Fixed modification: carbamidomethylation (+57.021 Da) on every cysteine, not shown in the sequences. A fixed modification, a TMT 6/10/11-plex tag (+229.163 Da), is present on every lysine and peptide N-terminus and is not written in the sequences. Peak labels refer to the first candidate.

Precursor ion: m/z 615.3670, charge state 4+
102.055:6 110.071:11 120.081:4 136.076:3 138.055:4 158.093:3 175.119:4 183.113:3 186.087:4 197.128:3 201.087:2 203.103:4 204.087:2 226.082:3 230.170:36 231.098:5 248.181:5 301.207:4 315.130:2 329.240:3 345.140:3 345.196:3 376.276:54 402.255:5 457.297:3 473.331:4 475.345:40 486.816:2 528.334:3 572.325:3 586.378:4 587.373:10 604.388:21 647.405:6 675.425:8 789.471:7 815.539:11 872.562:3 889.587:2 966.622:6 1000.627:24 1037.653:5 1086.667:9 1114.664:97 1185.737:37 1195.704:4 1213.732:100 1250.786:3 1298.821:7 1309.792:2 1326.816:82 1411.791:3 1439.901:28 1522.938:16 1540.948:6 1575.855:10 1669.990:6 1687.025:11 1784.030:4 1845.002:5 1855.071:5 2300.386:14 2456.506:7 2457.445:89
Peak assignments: y1 (376.276), y2 (475.345), y3 (604.388), y4 (675.425), y5 (789.471), b1 (345.196), b3 (815.539), b4 (872.562), b5 (1000.627), b6 (1114.664), b7 (1213.732), b8 (1326.816), b9 (1439.901), b10 (1540.948), b11 (1669.990), b12 (1784.030), b13 (1855.071), y3-H2O (586.378), b8-NH3 (1309.792), b10-H2O (1522.938), a6 (1086.667), a7 (1185.737), a8 (1298.821), int. GQ-CO (158.093), int. GQ (186.087), int. AE (201.087), int. TE-CO (203.103), int. TE (231.098), int. ENA (315.130), int. TEN (345.140), imm(E) (102.055), whole tag (230.170)
Suggested sequence: DIKGQNVLLTENAEVK
Confidence: 99%
PTMs: only the fixed ones
Calculated monoisotopic mass: 2457.4411 Da
Measured neutral mass: 2457.439 Da

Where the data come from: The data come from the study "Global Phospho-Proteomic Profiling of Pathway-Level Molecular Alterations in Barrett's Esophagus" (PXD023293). organism=Homo sapiens. The sample: material: esophageal biopsy; multiplexed: Barrett's esophagus, paired adjacent normal and non-Barrett's control biopsies. The proteins had been digested by trypsin. The mass spectrometer was Q Exactive HF-X. Multiply charged fragments may be listed at their singly charged m/z, since the data were charge-deconvoluted.